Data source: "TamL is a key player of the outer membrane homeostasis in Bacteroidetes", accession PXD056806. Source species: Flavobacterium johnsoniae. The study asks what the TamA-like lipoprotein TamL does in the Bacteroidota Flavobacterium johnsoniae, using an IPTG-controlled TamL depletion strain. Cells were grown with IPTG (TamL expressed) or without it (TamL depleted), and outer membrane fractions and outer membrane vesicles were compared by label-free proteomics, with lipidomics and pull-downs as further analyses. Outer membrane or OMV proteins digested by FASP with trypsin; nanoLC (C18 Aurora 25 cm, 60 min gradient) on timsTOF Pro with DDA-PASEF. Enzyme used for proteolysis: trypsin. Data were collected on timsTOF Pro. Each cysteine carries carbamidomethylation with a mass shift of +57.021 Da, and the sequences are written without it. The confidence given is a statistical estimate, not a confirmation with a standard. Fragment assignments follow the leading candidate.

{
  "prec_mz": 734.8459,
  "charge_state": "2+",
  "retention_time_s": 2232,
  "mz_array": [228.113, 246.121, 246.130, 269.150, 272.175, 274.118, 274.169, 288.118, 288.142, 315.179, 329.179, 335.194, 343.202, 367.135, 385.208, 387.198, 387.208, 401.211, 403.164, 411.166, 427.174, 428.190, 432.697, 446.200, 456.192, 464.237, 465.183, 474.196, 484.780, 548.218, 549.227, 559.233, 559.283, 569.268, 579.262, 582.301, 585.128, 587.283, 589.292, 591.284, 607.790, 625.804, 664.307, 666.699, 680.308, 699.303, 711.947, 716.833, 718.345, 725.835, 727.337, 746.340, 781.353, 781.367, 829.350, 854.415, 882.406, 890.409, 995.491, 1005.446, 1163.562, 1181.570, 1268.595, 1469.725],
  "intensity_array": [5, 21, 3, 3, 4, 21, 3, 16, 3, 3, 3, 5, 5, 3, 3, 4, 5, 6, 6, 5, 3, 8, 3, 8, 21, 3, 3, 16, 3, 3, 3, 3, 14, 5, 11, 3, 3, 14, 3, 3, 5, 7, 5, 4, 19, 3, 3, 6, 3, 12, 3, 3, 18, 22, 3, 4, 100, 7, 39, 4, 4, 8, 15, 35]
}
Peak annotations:
m/z 335.19: y(3) +TSK
m/z 464.24: y(4) +E
m/z 579.26: y(5) +D
m/z 680.31: y(6) +T
m/z 781.35: y(7) +T
m/z 882.41: y(8) +T
m/z 995.49: y(9) +I
m/z 1181.57: y(10) +W
m/z 591.28: y(10)^2+
m/z 1268.60: y(11) +S
m/z 288.12: b(3) +AES
m/z 474.20: b(4) +W
m/z 587.28: b(5) +I
m/z 890.41: b(8) +TTT
m/z 1005.45: b(9) +D
m/z 432.70: y(8)-H2O^2+
m/z 1163.56: y(10)-H2O
m/z 625.80: y(11)-H2O^2+
m/z 456.19: b(4)-H2O
m/z 569.27: b(5)-H2O
m/z 446.20: a(4)
m/z 559.28: a(5)
m/z 725.84: prec-H2O^2+
m/z 246.12: int(SW-CO)
m/z 274.12: int(SW)
Shortlist:
  AESWITTTDETSK	99%
Formula: C62H97N15O26
Bond coverage: 9 of 12
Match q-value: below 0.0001
From protein: Glucosylceramidase (SAMN05444388_101367, A0A1M5GEC4)
Protein positions: 23-35
Species: Flavobacterium johnsoniae
Neutral mass: 1467.677 Da
Order taken from the database: A1-E2, T11-K13